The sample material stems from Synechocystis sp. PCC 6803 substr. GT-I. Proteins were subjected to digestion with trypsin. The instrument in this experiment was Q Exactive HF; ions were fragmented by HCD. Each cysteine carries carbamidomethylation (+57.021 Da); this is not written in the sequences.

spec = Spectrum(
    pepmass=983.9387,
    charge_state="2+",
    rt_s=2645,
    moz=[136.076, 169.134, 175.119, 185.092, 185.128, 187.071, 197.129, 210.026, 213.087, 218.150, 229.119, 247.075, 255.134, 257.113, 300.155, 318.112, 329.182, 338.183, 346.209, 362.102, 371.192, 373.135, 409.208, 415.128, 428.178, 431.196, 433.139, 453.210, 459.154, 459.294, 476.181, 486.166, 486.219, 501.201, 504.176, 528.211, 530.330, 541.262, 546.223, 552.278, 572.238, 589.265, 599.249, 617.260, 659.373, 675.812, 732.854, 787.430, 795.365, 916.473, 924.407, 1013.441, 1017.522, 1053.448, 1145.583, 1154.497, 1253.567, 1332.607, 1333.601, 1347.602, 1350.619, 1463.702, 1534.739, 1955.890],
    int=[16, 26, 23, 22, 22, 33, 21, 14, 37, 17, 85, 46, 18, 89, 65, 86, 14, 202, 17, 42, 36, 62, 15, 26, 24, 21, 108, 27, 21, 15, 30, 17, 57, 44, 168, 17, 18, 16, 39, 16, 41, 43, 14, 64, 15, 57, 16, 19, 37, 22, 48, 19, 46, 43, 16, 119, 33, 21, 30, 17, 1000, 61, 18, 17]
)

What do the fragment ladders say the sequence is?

Precursor: m/z 983.9387; charge: 2+; neutral mass: 1965.863 Da.

y ions read from the C-terminal end; the starting point is water plus a proton (19.018):
y1 175.119: +156.101 = R
y2 338.183: +163.064 = Y
y3 453.210: +115.027 = D
y4 552.278: +99.068 = V
y6 795.365: +243.087 = possibly D + Q, or E + N, or G + W
y7 924.407: +129.042 = E
y8 1053.448: +129.041 = E
y9 1154.497: +101.049 = T
y10 1253.567: +99.070 = V
y11 1350.619: +97.052 = P
y12 1463.702: +113.083 = L/I
y13 1534.739: +71.037 = A
Remaining mass between the last y ion and MH+: 432.13 = residues left unassigned

Reading the b ions from the N-terminus, with a proton (1.007) as the start:
b? 187.071: +186.064 = possibly W, or A + D, or E + G
b? 318.112: +131.041 = M
b? 433.139: +115.027 = D
b? 504.176: +71.037 = A
b? 617.260: +113.084 = L/I

From these steps alone: <gap 186.064>MDALPVTEE<gap 243.087>VDYR. Any L could be I.

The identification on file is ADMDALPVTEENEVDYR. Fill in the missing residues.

186.064 Da is AD, whose residues add up to 186.064.
243.087 Da is NE, whose residues add up to 243.086.
Whole peptide: calculated 1965.863 Da, measured 1965.863.

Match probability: 0.99
Explained peaks:
Y immonium: 136.08
internal-PV-CO: 169.13
y1: 175.12
internal-AL: 185.13
b2: 187.07
internal-PV: 197.13
internal-EV: 229.12
internal-DM: 247.08
internal-DAL: 300.16
b3: 318.11
y2: 338.18
internal-DMD: 362.10
internal-EEN: 373.14
b4-H2O: 415.13
internal-MDAL: 431.20
b4: 433.14
y3: 453.21
a5: 476.18
b5-H2O: 486.17
b5: 504.18
y4: 552.28
a6: 589.27
b6-H2O: 599.25
b6: 617.26
y11++: 675.81
y6: 795.37
y7: 924.41
y8: 1053.45
y9: 1154.50
y10: 1253.57
y11-H2O: 1332.61
y11-NH3: 1333.60
y11: 1350.62
y12: 1463.70
y13: 1534.74